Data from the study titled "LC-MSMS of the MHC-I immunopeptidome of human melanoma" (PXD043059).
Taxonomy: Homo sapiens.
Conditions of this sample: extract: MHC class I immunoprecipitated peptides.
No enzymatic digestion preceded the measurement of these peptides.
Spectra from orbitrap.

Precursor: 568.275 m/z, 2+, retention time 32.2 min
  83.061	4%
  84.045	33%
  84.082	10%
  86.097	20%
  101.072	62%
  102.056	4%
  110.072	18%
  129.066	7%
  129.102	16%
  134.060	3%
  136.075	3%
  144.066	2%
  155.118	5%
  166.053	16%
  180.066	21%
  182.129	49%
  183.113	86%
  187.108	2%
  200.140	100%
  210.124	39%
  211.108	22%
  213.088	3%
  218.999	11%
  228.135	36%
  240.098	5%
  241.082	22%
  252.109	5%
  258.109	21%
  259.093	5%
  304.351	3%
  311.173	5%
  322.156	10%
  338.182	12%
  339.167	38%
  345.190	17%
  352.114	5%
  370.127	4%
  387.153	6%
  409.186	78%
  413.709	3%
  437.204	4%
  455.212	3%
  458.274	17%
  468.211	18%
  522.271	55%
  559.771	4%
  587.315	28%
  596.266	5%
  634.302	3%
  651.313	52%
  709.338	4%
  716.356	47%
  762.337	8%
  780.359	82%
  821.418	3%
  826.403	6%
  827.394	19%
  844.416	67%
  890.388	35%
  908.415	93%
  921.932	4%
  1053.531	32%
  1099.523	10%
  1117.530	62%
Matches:
#1 QVQEEISRM[Oxidation] (99%)
Modified residues: oxidation on M9
Calculated mass: 1134.5339 Da
Matched intensity: 68%
Backbone bonds with an ion: 7 of 8
Protein's organism: Homo sapiens
Neutral mass: 1134.535 Da
Fragment ions: 166.053 = y1+, 322.156 = y2+, 409.186 = y3+, 522.271 = y4+, 651.313 = y5+, 780.359 = y6+, 908.415 = y7+, 228.135 = b2+, 345.190 = y3-CH4SO+, 458.274 = y4-CH4SO+, 587.315 = y5-CH4SO+, 716.356 = y6-CH4SO+, 844.416 = y7-CH4SO+, 210.124 = b2-H2O+, 211.108 = b2-NH3+, 338.182 = b3-H2O+, 339.167 = b3-NH3+, 468.211 = b4-NH3+, 596.266 = b5-H2O+, 101.072 = a1+, 200.140 = a2+, 240.098 = int QE-H2O, 241.082 = int EE-H2O, 258.109 = int QE, 259.093 = int EE, 387.153 = int QEE, 84.045 = imm. E-H2O, 86.097 = imm. L/I, 102.056 = imm. E